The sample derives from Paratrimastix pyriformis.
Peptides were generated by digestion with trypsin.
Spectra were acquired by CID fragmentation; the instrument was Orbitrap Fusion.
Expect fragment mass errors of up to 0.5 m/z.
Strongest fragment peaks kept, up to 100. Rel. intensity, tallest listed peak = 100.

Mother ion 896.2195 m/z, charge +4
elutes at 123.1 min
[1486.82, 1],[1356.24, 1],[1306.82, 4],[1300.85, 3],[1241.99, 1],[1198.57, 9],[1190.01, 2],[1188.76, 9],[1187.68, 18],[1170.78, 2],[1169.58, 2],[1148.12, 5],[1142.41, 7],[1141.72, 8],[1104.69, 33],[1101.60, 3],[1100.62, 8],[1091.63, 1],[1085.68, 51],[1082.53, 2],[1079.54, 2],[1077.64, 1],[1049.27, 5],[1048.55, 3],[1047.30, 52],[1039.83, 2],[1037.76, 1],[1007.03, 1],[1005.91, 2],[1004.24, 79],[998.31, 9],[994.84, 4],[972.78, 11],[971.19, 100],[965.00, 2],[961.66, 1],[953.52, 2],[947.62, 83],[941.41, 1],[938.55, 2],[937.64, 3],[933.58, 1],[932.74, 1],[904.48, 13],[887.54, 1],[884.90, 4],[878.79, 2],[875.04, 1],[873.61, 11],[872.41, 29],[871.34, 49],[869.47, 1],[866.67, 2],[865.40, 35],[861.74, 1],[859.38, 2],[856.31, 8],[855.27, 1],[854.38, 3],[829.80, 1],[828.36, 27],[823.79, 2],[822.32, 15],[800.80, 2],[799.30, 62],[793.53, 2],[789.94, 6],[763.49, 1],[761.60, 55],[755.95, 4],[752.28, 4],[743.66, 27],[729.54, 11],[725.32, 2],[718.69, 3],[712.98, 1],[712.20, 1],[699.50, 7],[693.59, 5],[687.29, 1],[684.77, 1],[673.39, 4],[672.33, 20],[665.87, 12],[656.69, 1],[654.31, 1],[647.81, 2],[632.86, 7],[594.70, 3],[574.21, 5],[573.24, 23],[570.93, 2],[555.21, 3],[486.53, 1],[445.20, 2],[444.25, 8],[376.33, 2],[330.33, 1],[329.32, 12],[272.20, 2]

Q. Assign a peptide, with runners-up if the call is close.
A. [TMT6plex]-NLHLDDK[TMT6plex]YPGVANVTGEISEVEAVEDGPR - very strong

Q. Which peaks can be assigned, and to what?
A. y3+ = 329.32, y4+ = 444.25, y4+ isotope = 445.20, y5-H2O+ = 555.21, y5+ = 573.24, y5+ isotope = 574.21, b14+++ = 665.87, y6+ = 672.33, y6+ isotope = 673.39, b8++ = 729.54, y14++ or y7+ = 743.66, b17+++ = 761.60, b18+++ = 799.30, b5+ or b19-H2O+++ = 822.32, b19+++ = 828.36, y8-H2O+ = 854.38, y8-H2O+ isotope = 855.27, b20+++ = 871.34, b21+++ = 904.48, b6+ = 937.64, b6+ isotope = 938.55, b22+++ = 947.62, b23+++ or y9+ = 971.19, b14++ = 998.31, b24+++ = 1004.24, b25+++ = 1047.30, b15++ = 1048.55, b26+++ = 1085.68, y10+ = 1100.62, y10+ isotope = 1101.60, b27+++ = 1104.69, b17++ = 1141.72, y11-H2O+ = 1169.58, y11-H2O+ isotope = 1170.78, y11+ = 1187.68, y11+ isotope = 1188.76, b18++ = 1198.57, y12+ = 1300.85

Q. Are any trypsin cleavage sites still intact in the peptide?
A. The chain stayed uncut after K7, which makes 1.

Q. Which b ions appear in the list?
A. b6, b8, b14, b15, b17, b18, b19, b20, b21, b22, b24, b25, b26 and b27.